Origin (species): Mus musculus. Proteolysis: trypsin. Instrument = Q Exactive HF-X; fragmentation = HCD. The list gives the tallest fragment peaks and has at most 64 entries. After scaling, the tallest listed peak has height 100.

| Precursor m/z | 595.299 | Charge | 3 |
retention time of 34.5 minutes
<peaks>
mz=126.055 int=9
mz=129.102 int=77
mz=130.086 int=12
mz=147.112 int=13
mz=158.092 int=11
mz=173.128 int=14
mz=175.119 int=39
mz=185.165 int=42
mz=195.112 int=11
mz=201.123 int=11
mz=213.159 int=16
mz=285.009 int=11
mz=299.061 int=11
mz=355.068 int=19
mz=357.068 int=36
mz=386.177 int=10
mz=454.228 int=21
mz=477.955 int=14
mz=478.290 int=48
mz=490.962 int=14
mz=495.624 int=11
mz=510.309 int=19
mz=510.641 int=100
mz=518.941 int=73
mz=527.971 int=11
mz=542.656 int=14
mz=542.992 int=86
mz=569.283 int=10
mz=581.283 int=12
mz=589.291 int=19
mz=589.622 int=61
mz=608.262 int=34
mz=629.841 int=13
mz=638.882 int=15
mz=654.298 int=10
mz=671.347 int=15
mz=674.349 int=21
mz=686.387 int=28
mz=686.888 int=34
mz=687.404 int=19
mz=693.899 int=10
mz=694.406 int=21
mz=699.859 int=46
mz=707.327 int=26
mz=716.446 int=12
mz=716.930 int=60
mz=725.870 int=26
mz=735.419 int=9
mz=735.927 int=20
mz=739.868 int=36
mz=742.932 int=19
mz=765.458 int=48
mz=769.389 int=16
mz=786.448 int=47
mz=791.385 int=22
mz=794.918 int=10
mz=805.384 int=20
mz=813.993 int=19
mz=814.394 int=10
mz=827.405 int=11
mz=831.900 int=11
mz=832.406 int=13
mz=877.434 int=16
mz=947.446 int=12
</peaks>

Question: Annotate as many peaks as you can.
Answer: 175.12: y1 +R, 608.26: y6, 707.33: y7 +V, 877.43: y9 +GI, 671.35: y14^2, 699.86: y15^2 +G, 518.94: y16^3 +R, 386.18: b3 +NDR, 654.30: b7, 454.23: b9^2 +PR, 674.35: b15^2, 739.87: b16^2 +M, 805.38: b17^2 +M, 158.09: y1-17, 769.39: y16-17^2, 947.45: b10-17, 589.29: p-18^3, 589.62: p-17^3

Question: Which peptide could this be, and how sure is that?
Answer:
- NDRGPGGPRGIVGGGMMR [99%]